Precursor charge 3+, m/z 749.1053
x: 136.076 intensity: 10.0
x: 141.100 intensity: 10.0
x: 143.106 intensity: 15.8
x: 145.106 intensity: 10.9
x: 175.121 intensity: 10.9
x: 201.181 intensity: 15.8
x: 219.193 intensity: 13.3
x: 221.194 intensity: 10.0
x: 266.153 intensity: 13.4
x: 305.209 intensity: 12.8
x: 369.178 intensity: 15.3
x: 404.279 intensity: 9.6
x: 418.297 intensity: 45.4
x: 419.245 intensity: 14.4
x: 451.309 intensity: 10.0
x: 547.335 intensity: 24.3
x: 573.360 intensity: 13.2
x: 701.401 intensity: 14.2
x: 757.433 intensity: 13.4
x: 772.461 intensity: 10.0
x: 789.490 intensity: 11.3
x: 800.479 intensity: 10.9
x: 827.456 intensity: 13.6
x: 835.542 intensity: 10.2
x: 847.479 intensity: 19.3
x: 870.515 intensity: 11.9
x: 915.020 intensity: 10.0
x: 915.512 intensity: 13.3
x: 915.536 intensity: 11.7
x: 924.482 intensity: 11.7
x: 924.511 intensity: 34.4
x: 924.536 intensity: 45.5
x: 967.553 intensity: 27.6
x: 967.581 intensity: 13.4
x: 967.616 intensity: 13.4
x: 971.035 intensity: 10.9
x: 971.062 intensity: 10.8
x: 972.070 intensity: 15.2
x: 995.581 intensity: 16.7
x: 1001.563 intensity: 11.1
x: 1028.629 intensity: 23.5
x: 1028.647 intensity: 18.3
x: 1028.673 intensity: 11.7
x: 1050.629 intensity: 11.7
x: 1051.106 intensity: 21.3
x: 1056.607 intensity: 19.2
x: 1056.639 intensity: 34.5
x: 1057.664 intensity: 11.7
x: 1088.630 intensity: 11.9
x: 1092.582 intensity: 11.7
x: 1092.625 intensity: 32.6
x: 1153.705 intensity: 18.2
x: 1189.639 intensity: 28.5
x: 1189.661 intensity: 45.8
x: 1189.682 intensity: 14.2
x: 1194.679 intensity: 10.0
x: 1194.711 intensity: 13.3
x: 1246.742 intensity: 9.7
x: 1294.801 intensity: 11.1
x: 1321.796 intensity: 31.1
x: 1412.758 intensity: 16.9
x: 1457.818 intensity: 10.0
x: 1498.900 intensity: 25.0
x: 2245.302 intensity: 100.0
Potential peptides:
1. [+304.2054]-LQSRPAVPPAPGPGQVTLR	90%
Modifications: an iTRAQ 8-plex tag on the N-terminus | Formula: C93[13C]7H169N30[15N]O27 | Theoretical neutral mass: 2244.3009 Da | Intensity explained: 29% | Backbone bonds with an ion: 7 of 18 | Observed mass: 2244.294 Da | Residues the ladder does not order: Q2-R4, P5-V7, P11-L18
Assignments: 175.121 -> y1+, 266.153 -> internal-PPA, 418.297 -> b1+, 701.401 -> b11-NH3++, 772.461 -> b4-NH3+, 789.490 -> b4+, 924.536 -> y9+, 971.035 -> b17-NH3++, 995.581 -> y10+, 1056.639 -> b7+, 1092.625 -> y11+, 1153.705 -> b8+, 1189.661 -> y12+, 1321.796 -> b10+

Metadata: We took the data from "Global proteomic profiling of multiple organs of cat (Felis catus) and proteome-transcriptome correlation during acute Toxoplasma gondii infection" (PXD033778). The analysed material came from Felis catus. Conditions of this sample: time: 7 days post-infection. Enzyme used for proteolysis: trypsin. The experiment used TripleTOF 5600 as its mass spectrometer.